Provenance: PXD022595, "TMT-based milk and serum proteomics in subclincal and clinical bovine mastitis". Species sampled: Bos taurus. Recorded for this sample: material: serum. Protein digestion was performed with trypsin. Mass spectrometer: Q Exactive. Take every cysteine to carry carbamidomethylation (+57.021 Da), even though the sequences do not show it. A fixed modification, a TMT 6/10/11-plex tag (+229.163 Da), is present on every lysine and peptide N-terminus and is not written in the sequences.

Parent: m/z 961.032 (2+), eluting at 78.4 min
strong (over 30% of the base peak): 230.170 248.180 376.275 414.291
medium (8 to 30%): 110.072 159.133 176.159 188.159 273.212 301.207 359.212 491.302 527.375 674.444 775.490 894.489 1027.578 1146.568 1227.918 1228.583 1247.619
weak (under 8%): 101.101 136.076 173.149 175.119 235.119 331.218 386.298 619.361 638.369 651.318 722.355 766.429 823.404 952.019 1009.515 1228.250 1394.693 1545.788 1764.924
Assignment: ALLFTHDQFQDK (firm, 99%)
Modifications: only the fixed ones
Share of listed intensity explained: 66%
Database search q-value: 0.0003
Species: Bos taurus
Neutral mass: 1920.049 Da
Stretches of unproven order: none
Peak identities:
110.072,imm. H
230.170,intact tag
273.212,a1
301.207,b1
376.275,y1
386.298,a2
414.291,b2
491.302,y2
527.375,b3
619.361,y3
674.444,b4
766.429,y4
775.490,b5
894.489,y5
952.019,prec-H2O++
1009.515,y6
1027.578,b7
1146.568,y7
1247.619,y8
1394.693,y9
1545.788,b11